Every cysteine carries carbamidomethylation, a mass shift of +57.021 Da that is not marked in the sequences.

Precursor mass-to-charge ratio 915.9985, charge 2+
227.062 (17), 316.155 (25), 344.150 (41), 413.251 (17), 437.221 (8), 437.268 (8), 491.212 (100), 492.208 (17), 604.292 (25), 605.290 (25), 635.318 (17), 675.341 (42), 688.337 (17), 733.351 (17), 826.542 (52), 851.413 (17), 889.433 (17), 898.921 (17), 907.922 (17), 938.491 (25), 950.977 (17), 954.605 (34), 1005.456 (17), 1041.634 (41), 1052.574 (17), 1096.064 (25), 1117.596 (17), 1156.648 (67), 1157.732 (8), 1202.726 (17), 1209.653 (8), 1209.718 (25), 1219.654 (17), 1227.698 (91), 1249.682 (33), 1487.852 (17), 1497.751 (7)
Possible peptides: {"[Acetyl]-SDVFLADSGAPVVLLSAK": "probable, 90%"}
Modified residues: acetylation on the N-terminus
Elemental formula: C83H135N19O27
Monoisotopic mass: 1829.9775 Da
Share of listed intensity explained: 58%
Bond coverage: 7 of 17
Matched peaks: {"227.062": "b2-H2O", "316.155": "a3", "344.150": "b3", "491.212": "b4", "604.292": "b5", "675.341": "b6", "826.542": "y8", "954.605": "y10", "1005.456": "b10", "1041.634": "y11", "1156.648": "y12", "1227.698": "y13", "1487.852": "y15"}

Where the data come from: The peptides come from proteins digested with trypsin. The peptides were measured on TripleTOF 6600+.